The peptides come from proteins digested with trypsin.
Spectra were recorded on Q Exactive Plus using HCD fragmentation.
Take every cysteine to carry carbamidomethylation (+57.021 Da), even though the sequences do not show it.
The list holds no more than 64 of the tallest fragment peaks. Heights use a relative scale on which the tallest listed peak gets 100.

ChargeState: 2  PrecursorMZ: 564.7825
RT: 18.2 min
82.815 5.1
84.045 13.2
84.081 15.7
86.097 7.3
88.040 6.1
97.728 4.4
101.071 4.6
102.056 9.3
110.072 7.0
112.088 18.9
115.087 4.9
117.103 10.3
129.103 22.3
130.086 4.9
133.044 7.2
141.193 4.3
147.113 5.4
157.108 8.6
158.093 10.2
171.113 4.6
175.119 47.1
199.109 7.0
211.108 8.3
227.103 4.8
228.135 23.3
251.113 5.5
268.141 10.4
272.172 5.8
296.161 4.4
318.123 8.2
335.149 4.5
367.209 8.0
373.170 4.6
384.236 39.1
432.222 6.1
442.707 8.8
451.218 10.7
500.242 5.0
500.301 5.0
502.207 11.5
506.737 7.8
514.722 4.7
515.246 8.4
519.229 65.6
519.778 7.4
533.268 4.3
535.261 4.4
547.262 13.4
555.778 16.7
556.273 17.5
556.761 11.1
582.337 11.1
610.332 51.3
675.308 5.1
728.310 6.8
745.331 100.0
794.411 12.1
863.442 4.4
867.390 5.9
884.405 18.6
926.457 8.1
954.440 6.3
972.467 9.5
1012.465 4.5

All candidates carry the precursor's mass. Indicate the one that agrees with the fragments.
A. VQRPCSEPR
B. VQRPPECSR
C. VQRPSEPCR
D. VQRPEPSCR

(D)
b and y ions matched in the spectrum: 9 for A, 8 for B, 10 for C and 12 for D.

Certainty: near certain
Fragment assignments: y1 175.119 | y2 335.149 | y4 519.229 | y6 745.331 | y6(2+) 373.170 | y7(2+) 451.218 | y8(2+) 515.246 | b2 228.135 | b3 384.236 | b5 610.332 | b7 794.411 | b8 954.440 | y1-H2O 157.108 | y1-NH3 158.093 | y2-NH3 318.123 | y4-NH3 502.207 | y4-H2O(2+) 251.113 | y6-NH3 728.310 | y7-NH3 884.405 | y7-NH3(2+) 442.707 | y8-NH3 1012.465 | y8-NH3(2+) 506.737 | b2-NH3 211.108 | b3-NH3 367.209 | a5 582.337 | a8 926.457 | precursor-H2O(2+) 555.778 | precursor-NH3(2+) 556.273 | internal PE-CO 199.109 | internal PE 227.103 | imm(E-H2O) 84.045 | imm(Q) 101.071 | imm(E) 102.056 | imm(R-NH3) 112.088 | imm(C(cam)) 133.044